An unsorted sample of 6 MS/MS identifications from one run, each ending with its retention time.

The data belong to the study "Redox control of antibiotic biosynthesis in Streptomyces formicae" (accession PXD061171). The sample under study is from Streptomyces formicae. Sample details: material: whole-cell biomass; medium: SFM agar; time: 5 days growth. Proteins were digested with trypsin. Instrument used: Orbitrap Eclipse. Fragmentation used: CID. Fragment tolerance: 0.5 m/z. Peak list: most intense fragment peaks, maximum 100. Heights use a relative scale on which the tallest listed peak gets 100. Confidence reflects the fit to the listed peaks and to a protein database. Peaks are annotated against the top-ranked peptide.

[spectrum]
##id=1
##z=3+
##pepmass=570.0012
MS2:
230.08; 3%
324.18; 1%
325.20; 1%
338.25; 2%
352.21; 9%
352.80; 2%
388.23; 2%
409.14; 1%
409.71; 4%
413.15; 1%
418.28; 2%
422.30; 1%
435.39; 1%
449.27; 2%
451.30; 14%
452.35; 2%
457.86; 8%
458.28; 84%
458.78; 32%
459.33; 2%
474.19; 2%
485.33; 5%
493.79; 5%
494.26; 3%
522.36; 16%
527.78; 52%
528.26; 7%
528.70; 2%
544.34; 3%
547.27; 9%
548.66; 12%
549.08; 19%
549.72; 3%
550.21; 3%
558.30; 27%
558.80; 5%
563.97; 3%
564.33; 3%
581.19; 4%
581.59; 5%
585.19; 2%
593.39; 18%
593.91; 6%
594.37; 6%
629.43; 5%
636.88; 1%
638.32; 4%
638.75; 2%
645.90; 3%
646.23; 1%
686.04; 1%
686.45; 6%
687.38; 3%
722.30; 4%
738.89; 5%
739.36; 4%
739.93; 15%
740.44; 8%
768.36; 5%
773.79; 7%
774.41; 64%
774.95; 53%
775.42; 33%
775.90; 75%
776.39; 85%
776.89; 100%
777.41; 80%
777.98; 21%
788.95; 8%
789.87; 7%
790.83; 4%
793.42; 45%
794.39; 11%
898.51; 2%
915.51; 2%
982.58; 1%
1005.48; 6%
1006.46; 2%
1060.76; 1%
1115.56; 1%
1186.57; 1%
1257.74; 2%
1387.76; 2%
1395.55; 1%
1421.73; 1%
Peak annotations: 451.30 (y1 +K[TMTpro]) | 522.36 (y2 +A) | 593.39 (y3 +A) | 722.30 (y4 +E) | 793.42 (y5 +A) | 1005.48 (y7 +PD) | 581.59 (y8++ +R) | 645.90 (y9++ +E) | 418.28 (b1 +[TMTpro]-I) | 547.27 (b2 +E) | 352.21 (b3++ +R) | 915.51 (b5 +PD) | 458.28 (b5++) | 493.79 (b6++ +A) | 1115.56 (b7 +E) | 558.30 (b7++) | 1186.57 (b8 +A) | 593.91 (b8++) | 629.43 (b9++ +A) | 776.39 (y5-NH3) | 686.45 (b3-NH3) | 452.35 (y1 isotope) | 687.38 (b3-NH3 isotope) | 794.39 (y5 isotope) | 1006.46 (y7 isotope)
Possible sequences:
* [TMTpro]-IERPDAEAAK[TMTpro] (prob. 99%)
tR = 48.1 min

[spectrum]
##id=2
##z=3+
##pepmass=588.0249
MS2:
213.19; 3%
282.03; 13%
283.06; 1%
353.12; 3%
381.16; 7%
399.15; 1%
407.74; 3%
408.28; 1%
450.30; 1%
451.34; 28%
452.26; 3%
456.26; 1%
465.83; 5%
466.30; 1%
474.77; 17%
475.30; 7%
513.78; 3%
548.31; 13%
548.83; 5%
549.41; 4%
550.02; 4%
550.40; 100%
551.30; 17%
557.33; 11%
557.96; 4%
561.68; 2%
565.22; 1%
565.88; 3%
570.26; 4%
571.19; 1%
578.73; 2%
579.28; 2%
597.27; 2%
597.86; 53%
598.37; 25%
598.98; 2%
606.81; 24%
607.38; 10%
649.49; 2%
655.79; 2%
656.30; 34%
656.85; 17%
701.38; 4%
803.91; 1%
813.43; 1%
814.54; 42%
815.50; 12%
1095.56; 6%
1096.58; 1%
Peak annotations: 451.34 (y1 +K[TMTpro]) | 550.40 (y2 +V) | 649.49 (y3 +V) | 474.77 (y6++ +PDS) | 475.30 (b2 +[TMTpro]-VA) | 701.38 (b4 +PE) | 814.54 (b5 +L) | 407.74 (b5++) | 513.78 (b7++ +PD) | 557.33 (b8++ +S) | 606.81 (b9++ +V) | 656.30 (b10++ +V) | 465.83 (y6-H2O++) | 1095.56 (b8-H2O) | 548.31 (b8-H2O++) | 597.86 (b9-H2O++) | 452.26 (y1 isotope) | 551.30 (y2 isotope) | 815.50 (b5 isotope) | 1096.58 (b8-H2O isotope)
Possible sequences:
* [TMTpro]-VAPELPDSVVK[TMTpro] (prob. 99%)
tR = 74.0 min

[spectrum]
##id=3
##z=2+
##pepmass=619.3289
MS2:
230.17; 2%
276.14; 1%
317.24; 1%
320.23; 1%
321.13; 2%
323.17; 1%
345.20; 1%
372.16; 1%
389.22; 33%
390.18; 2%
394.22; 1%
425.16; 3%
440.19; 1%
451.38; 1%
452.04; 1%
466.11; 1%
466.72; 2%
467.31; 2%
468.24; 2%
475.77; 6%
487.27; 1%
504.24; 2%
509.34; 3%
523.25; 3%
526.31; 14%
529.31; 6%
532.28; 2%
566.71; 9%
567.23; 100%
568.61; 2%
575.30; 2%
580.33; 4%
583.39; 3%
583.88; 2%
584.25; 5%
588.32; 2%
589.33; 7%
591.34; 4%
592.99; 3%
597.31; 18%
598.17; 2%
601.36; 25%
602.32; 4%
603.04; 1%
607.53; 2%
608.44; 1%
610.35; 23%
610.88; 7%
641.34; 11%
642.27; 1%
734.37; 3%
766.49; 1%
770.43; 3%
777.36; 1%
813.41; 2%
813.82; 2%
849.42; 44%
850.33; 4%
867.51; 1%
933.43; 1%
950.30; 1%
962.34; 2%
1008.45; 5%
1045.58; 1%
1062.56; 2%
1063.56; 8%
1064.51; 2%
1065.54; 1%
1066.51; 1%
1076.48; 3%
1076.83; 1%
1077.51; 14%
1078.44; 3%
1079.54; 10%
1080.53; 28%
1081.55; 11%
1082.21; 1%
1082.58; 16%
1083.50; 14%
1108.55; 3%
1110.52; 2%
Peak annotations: 389.22 (y3 +TLR) | 504.24 (y4 +D) | 641.34 (y5 +H) | 770.43 (y6 +E) | 468.24 (b1 +[TMTpro]-Y) | 597.31 (b2 +E) | 734.37 (b3 +H) | 849.42 (b4 +D) | 475.77 (b5++ +T) | 1063.56 (b6 +L) | 580.33 (b2-NH3) | 610.35 (parent-H2O++) | 390.18 (y3 isotope) | 598.17 (b2 isotope) | 642.27 (y5 isotope) | 850.33 (b4 isotope) | 1064.51 (b6 isotope)
Possible sequences:
* [TMTpro]-YEHDTLR (prob. 99%)
tR = 37.4 min

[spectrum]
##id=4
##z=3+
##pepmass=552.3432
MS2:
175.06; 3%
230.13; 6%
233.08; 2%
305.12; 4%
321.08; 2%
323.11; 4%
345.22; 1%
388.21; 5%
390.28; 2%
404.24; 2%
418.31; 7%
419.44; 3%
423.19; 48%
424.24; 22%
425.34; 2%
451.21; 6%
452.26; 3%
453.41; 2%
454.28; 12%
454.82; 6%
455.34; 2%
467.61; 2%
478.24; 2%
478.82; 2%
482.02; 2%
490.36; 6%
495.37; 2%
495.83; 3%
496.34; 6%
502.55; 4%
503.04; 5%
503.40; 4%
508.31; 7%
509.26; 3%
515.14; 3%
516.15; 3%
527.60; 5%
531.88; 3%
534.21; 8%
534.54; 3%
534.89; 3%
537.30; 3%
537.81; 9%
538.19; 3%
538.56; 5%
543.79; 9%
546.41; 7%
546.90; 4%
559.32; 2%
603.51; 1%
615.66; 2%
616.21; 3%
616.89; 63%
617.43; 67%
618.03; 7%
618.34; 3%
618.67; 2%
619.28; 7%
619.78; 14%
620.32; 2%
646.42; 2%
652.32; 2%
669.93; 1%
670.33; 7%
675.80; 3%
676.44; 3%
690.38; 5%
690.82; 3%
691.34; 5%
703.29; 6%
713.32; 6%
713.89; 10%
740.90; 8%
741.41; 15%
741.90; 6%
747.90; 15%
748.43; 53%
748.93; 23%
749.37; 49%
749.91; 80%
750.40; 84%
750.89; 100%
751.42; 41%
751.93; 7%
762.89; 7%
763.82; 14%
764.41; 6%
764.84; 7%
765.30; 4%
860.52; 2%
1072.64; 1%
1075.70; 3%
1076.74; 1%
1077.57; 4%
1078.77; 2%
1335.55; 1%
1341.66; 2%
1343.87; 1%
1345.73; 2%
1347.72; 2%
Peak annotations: 175.06 (y1 +R) | 423.19 (y3 +FT) | 537.81 (y4 +D) | 748.43 (y6 +PL) | 619.78 (y8++ +GK[TMTpro]) | 454.28 (b3++ +[TMTpro]-IGK[TMTpro]) | 559.32 (b5++ +PL) | 616.89 (b6++ +D) | 690.38 (b7++ +F) | 741.41 (b8++ +T)
Possible sequences:
* [TMTpro]-IGK[TMTpro]PLDFTR (prob. 99%)
tR = 66.9 min

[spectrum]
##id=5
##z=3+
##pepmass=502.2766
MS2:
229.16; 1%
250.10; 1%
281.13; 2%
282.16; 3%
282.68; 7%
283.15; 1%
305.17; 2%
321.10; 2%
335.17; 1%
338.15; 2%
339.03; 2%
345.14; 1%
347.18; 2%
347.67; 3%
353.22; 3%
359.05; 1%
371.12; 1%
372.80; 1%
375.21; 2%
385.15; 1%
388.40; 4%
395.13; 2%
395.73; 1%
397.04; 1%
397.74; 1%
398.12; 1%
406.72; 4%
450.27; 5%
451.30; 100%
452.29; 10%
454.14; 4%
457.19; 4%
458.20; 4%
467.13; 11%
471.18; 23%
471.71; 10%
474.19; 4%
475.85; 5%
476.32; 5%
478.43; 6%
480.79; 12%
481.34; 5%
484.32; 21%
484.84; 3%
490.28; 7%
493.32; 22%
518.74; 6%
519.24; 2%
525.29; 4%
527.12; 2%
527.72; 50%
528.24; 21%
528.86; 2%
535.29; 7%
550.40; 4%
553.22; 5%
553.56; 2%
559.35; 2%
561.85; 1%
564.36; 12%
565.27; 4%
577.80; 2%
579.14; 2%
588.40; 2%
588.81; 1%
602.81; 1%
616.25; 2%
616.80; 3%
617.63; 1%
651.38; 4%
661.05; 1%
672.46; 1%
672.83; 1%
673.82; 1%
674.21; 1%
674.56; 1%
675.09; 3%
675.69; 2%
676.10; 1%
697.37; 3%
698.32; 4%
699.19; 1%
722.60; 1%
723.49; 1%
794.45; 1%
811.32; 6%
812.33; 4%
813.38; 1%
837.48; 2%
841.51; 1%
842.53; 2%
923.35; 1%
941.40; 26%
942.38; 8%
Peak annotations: 451.30 (y1 +K[TMTpro]) | 564.36 (y2 +L) | 525.29 (b2 +[TMTpro]-YG) | 697.37 (b4 +DG) | 406.72 (b5++ +D) | 941.40 (b6 +E) | 471.18 (b6++) | 527.72 (b7++ +L) | 452.29 (y1 isotope) | 565.27 (y2 isotope) | 942.38 (b6 isotope)
Possible sequences:
* [TMTpro]-YGDGDELK[TMTpro] (prob. 99%)
tR = 54.4 min

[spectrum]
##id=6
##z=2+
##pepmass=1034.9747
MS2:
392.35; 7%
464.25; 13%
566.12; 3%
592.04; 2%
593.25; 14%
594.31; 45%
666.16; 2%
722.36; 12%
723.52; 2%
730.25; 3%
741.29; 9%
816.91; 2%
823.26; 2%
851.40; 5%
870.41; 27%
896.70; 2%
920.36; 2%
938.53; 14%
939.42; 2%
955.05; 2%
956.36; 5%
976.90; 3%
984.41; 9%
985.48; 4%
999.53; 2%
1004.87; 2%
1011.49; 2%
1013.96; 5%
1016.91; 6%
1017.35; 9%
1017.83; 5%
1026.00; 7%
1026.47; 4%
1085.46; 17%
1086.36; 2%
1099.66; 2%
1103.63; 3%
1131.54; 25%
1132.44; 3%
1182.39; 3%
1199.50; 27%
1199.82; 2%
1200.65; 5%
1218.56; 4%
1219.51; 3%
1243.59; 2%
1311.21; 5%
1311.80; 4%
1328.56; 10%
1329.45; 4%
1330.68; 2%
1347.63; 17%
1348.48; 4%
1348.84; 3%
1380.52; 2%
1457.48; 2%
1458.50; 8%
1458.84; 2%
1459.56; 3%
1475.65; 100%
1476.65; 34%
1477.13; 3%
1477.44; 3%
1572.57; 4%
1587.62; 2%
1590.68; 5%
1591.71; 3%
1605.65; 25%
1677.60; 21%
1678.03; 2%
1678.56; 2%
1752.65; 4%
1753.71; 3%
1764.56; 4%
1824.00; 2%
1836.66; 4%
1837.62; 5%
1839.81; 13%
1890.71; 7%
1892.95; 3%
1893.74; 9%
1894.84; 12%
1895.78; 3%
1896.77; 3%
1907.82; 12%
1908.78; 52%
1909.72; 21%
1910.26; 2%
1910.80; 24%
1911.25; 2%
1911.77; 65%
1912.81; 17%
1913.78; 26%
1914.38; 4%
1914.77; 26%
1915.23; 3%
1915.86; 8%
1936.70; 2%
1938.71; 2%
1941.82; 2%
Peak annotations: 464.25 (y4) | 593.25 (y5 +E) | 722.36 (y6 +E) | 851.40 (y7 +E) | 938.53 (y8 +S) | 1085.46 (y9 +F) | 1199.50 (y10 +N) | 1328.56 (y11 +E) | 1475.65 (y12 +F) | 1590.68 (y13 +D) | 1677.60 (y14 +S) | 392.35 (b1 +[TMTpro]-S) | 594.31 (b3 +SD) | 741.29 (b4 +F) | 870.41 (b5 +E) | 984.41 (b6 +N) | 1131.54 (b7 +F) | 1218.56 (b8 +S) | 1347.63 (b9 +E) | 1605.65 (b11 +EE) | 1752.65 (b12 +F) | 1894.84 (b14 +AA) | 920.36 (y8-H2O) | 1572.57 (y13-H2O) | 1587.62 (b11-H2O) | 1026.00 (parent-H2O++) | 723.52 (y6 isotope) | 939.42 (y8 isotope) | 985.48 (b6 isotope) | 1086.36 (y9 isotope) | 1132.44 (b7 isotope) | 1219.51 (b8 isotope) | 1329.45 (y11 isotope) | 1348.48 (b9 isotope) | 1591.71 (y13 isotope) | 1753.71 (b12 isotope) | 1895.78 (b14 isotope)
Possible sequences:
* [TMTpro]-SSDFENFSEEEFAAR (prob. 99%)
tR = 71.2 min